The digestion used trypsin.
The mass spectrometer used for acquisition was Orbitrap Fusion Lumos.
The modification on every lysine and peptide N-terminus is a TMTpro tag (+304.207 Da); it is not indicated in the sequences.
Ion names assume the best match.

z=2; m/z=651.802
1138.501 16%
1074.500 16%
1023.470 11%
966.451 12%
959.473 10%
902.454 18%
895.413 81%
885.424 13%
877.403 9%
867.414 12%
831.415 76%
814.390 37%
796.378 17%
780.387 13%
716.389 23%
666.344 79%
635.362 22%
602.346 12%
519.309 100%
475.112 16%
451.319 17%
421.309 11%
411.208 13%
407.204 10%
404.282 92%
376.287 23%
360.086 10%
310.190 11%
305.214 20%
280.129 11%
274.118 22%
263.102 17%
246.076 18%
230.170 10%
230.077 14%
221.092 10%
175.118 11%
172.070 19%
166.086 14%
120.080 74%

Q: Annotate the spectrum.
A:
166.086 → y1 +F
280.129 → y2 +N
404.282 → b1 +V
519.309 → b2 +D
666.344 → b3 +M[Oxidation]
780.387 → b4 +N
895.413 → b5 +D
966.451 → b6 +A
1023.470 → b7 +G
263.102 → y2-NH3
602.346 → b3-CH4SO
716.389 → b4-CH4SO
831.415 → b5-CH4SO
877.403 → b5-H2O
902.454 → b6-CH4SO
959.473 → b7-CH4SO
376.287 → a1
867.414 → a5
172.070 → internal GN
230.077 → internal ND
120.080 → immonium F
305.214 → whole tag

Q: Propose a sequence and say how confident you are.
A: VDM[Oxidation]NDAGNF (0.99)

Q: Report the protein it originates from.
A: Titin (Ttn, A2ASS6), residues 5063 to 5071.

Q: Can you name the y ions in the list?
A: y1 and y2.